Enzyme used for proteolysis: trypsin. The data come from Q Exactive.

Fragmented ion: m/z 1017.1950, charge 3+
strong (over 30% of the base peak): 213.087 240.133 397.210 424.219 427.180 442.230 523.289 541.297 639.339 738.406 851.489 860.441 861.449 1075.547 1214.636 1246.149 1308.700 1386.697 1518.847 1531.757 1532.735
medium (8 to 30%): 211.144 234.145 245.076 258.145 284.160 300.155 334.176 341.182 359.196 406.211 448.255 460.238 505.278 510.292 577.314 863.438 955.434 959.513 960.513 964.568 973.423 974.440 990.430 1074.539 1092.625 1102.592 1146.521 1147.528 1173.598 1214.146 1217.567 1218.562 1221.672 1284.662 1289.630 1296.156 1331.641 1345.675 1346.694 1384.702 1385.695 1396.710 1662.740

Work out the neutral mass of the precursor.
The m/z less the proton mass (1.00728), all multiplied by 3, is 3048.563 Da.

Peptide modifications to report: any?
Yes. What should be reported: oxidation on M14.

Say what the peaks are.
y11 1308.70, y13 1518.85, y21^2 1246.15, y6 738.41, b3-H2O 240.13, b6-H2O 541.30, b5-H2O 442.23, y5 639.34, b14 1531.76, y3 397.21, y7 851.49, b13+i 1385.70, b13 1384.70, y10 1221.67, y4 510.29, y21-CH4SO^2 1214.15, y9 1092.63, y2 234.15, y8 964.57, b3 258.15, b4-H2O 341.18, b4 359.20, y24^2 1396.71, b5 460.24

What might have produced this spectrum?
GTVTTVPNREDLTM(+15.99)PISEQLIVELYSK
P(correct): 99%

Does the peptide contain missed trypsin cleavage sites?
The missed-cleavage count is 1, with no cut after R9.